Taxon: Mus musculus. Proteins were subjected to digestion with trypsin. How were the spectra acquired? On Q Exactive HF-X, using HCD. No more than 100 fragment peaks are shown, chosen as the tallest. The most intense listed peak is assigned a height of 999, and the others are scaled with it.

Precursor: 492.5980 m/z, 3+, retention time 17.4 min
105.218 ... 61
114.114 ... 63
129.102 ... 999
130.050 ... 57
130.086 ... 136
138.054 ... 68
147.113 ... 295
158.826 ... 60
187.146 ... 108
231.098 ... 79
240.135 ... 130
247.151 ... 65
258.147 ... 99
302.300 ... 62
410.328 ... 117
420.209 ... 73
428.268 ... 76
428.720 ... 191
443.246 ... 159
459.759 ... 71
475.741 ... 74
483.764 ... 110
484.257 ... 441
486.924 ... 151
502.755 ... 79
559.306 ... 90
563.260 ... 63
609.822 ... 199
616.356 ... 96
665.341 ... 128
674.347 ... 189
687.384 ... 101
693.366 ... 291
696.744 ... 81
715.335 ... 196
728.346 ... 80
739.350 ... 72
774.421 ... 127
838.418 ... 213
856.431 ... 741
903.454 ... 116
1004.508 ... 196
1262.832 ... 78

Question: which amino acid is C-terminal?
K (lysine).

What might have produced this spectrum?
KETITESAGRQQK (0.99)

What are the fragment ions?
y1 147.113 | y5 616.356 | y6 687.384 | y7 774.421 | y8 903.454 | y9 1004.508 | y9^2 502.755 | y10^2 559.306 | y11^2 609.822 | y12^2 674.347 | b2 258.147 | b12^2 665.341 | y1-H2O 129.102 | y1-NH3 130.086 | b2-H2O 240.135 | parent-NH3^3 486.924

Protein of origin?
Calcium load-activated calcium channel (Tmco1, Q921L3), residues 54 to 66.

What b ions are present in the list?
b2 and b12.